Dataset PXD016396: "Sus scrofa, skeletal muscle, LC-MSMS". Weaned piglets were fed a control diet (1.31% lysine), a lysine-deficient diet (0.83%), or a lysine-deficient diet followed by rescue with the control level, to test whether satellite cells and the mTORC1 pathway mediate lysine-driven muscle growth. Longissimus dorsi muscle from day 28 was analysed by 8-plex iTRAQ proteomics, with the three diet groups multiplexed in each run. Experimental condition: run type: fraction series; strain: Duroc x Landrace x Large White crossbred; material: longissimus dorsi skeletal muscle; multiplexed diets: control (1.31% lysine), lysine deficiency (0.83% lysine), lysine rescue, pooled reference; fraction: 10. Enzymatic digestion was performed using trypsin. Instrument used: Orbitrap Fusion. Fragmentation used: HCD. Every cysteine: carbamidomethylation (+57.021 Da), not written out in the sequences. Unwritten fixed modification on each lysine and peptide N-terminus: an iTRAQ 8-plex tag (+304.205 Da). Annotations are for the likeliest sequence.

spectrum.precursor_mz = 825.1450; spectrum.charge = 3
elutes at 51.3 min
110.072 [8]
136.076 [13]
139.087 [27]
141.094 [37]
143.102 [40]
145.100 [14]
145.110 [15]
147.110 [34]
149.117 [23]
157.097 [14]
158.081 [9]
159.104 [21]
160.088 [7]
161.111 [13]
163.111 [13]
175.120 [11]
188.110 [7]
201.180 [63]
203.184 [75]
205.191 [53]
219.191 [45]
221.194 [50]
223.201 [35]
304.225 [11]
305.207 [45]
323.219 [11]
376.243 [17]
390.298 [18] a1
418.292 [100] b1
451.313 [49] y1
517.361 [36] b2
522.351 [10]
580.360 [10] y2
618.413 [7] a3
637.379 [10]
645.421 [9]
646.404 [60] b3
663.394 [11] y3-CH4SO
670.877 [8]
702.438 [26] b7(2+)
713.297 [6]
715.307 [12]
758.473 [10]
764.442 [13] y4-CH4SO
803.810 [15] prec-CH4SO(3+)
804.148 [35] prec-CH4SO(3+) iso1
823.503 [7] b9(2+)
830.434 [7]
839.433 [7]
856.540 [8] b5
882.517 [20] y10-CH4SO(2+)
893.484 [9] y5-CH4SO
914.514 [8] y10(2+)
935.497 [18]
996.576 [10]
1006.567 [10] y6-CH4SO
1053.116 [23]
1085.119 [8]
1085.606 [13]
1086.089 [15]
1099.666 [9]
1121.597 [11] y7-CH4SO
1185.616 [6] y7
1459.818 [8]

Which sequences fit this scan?
IVEPLKDIETM[Oxidation]EK, very high, 99%